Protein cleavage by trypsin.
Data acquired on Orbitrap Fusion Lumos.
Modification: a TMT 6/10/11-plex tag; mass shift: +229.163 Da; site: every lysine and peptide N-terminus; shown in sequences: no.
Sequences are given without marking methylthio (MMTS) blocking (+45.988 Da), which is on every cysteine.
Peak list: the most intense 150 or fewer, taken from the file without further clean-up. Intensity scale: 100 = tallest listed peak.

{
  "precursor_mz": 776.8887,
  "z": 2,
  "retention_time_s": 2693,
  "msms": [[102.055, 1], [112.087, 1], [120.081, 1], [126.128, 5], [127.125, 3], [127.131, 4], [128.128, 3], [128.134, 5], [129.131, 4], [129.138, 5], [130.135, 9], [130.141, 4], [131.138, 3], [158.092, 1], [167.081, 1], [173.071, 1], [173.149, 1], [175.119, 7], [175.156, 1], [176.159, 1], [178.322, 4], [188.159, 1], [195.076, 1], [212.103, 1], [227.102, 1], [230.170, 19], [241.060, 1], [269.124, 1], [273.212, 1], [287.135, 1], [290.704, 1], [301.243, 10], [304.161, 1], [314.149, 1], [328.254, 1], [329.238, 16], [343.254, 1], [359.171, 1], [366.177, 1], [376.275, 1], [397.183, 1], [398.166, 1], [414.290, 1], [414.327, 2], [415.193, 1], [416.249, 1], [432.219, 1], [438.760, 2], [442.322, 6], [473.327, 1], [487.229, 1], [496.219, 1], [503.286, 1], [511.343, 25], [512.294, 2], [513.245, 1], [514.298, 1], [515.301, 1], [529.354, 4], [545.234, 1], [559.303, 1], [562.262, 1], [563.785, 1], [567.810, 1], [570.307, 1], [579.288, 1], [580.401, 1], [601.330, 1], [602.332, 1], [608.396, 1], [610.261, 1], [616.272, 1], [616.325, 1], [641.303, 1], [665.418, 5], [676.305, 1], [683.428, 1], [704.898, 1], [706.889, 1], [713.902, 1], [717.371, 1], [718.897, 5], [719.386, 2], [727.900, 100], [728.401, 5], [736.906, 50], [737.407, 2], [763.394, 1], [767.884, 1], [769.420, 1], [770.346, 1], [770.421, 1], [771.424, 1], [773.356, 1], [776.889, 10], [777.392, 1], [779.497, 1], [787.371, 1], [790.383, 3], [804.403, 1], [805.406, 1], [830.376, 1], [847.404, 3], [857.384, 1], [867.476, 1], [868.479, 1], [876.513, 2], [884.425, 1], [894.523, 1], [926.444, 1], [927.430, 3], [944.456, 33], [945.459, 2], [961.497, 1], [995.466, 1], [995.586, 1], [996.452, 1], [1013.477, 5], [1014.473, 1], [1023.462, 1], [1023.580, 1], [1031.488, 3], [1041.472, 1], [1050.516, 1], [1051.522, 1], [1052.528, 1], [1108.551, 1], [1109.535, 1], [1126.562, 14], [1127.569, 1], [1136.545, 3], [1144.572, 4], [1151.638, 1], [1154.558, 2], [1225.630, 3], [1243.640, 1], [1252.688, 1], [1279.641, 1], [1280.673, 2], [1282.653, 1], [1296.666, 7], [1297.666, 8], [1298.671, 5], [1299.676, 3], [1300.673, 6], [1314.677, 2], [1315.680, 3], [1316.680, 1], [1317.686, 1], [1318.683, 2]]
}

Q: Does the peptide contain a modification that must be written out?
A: Yes, the peptide has phosphorylation on S3.

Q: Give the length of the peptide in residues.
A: 11 residues.

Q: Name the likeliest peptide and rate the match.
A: {"VIS[+79.9663]PGPNFQER": 0.99}

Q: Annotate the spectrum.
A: 102.055 imm E, 112.087 imm R-NH3, 120.081 imm F, 126.128 reporter ion, 127.125 reporter ion, 127.131 reporter ion, 128.128 reporter ion, 128.134 reporter ion, 129.131 reporter ion, 129.138 reporter ion, 130.135 reporter ion, 130.141 reporter ion, 131.138 reporter ion, 158.092 y1-NH3, 175.119 y1, 212.103 int. PN, 230.170 intact tag, 269.124 int. GPN, 287.135 y2-NH3, 301.243 a1, 304.161 y2, 329.238 b1, 359.171 int. PNF, 366.177 int. PGPN, 414.327 a2, 415.193 y3-NH3, 432.219 y3, 442.322 b2, 487.229 int. PNFQ, 511.343 b3-H3PO4, 513.245 int. PGPNF, 562.262 y4-NH3, 563.785 y10-H3PO4²⁺, 579.288 y4, 608.396 b4-H3PO4, 616.272 int. PNFQE, 641.303 int. PGPNFQ, 665.418 b5-H3PO4, 676.305 y5-NH3, 727.900 prec-H3PO4²⁺, 728.401 prec-H3PO4²⁺ iso1, 763.394 b5, 767.884 prec-H2O²⁺, 773.356 y6-NH3, 776.889 prec²⁺, 777.392 prec²⁺ iso1, 790.383 y6, 830.376 y7-NH3, 847.404 y7, 876.513 b7-H3PO4, 926.444 y8-H2O, 927.430 y8-NH3, 944.456 y8, 945.459 y8 iso1, 1013.477 y9-H3PO4, 1014.473 y9-H3PO4 iso1, 1023.580 b8-H3PO4, 1126.562 y10-H3PO4, 1127.569 y10-H3PO4 iso1, 1151.638 b9-H3PO4, 1280.673 b10-H3PO4

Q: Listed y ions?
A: y1, y2, y3, y4, y6, y7 and y8.